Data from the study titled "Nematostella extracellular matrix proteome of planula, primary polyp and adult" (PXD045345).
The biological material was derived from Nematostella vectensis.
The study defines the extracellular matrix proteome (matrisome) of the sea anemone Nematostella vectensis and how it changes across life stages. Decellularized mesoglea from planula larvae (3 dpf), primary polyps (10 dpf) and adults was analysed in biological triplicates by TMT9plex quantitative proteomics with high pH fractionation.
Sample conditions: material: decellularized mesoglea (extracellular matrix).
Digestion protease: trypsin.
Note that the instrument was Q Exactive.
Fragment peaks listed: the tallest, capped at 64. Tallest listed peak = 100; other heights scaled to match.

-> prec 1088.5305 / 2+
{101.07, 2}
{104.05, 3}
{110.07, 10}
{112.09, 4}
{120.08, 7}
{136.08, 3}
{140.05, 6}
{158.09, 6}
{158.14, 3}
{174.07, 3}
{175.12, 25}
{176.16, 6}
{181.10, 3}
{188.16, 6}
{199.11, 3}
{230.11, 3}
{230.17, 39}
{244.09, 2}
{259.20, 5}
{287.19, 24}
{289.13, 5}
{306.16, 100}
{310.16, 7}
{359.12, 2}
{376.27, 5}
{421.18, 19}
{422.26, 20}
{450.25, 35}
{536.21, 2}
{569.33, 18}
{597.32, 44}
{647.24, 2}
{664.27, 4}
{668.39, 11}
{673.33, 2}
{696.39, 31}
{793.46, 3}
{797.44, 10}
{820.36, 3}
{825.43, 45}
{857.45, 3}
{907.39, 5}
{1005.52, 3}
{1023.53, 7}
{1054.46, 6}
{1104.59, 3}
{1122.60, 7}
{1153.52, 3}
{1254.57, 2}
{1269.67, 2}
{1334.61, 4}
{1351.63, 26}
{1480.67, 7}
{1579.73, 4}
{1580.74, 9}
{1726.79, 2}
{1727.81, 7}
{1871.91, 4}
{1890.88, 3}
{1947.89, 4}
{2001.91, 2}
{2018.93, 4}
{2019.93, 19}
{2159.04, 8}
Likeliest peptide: (tmt)-GYFVEPTVFSGVQDDMR (99%)
Mass error: -2.1 ppm; Bond coverage: 15 of 16; Protein match: Aldehyde dehydrogenase domain-containing protein (NEMVEDRAFT_v1g245626, A7SJA5); Protein positions: 366-382; Taxon: Nematostella vectensis; Precursor neutral mass: 2175.046 Da; Residues the ladder does not order: G11-V12
Peak labels: imm. Q at 101.07, imm. M at 104.05, imm. R-NH3 at 112.09, imm. F at 120.08, imm. Y at 136.08, y1-NH3 at 158.09, y1 at 175.12, internal PT-H2O at 181.10, internal PT at 199.11, tag ion at 230.17, internal QD at 244.09, a1 at 259.20, b1 at 287.19, y2-NH3 at 289.13, y2 at 306.16, internal QDD at 359.12, y3 at 421.18, a2 at 422.26, b2 at 450.25, y4 at 536.21, a3 at 569.33, b3 at 597.32, y5-NH3 at 647.24, y5 at 664.27, a4 at 668.39, b4 at 696.39, a5 at 797.44, y7 at 820.36, b5 at 825.43, y8 at 907.39, b7-H2O at 1005.52, b7 at 1023.53, y9 at 1054.46, b8-H2O at 1104.59, b8 at 1122.60, y10 at 1153.52, y11 at 1254.57, b9 at 1269.67, y12-NH3 at 1334.61, y12 at 1351.63, y13 at 1480.67, y14 at 1579.73, y15 at 1726.79